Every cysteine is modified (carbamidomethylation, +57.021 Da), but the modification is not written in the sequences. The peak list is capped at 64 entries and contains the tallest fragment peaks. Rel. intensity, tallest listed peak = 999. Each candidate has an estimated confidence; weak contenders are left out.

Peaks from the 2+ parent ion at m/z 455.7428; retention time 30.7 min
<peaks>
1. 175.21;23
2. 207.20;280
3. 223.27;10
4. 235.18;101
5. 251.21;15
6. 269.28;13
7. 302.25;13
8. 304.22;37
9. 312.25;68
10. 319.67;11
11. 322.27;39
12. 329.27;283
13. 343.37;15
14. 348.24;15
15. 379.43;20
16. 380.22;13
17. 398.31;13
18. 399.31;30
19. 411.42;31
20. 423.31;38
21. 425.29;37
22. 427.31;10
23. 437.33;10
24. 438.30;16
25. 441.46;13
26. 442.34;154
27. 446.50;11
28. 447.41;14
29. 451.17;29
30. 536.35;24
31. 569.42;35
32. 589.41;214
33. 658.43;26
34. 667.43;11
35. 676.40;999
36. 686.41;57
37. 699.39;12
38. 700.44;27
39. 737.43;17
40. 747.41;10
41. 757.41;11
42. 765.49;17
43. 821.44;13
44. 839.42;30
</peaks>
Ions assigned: 175.21 y1, 329.27 y3, 442.34 y4, 589.41 y5, 676.40 y6, 839.42 y7, 235.18 b2, 322.27 b3, 312.25 y3-NH3, 425.29 y4-NH3, 658.43 y6-H2O, 411.42 y7-H2O 2+, 304.22 b3-H2O, 451.17 b4-H2O, 207.20 a2
Interpretation: AYSFIPGR - 0.99
Molecular formula: C43H63N11O11; Theoretical neutral mass: 909.4709 Da; Error: +0.2 ppm; Explained intensity: 82%; Bond coverage: 6 of 7; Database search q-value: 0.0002

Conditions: Recorded for this sample: run type: fraction series; organism: Candidatus Nanohaloarchaeum antarcticus with Halorubrum lacusprofundi (enrichment co-culture); material: cells (whole cell protein extract); extract: SDS-PAGE gel slice, in-gel trypsin digest; fraction: gel slice 52-95 kDa. Proteins were subjected to digestion with trypsin. The peptides were measured on Orbitrap Fusion Lumos. Fragment m/z values are accurate only to about 0.5.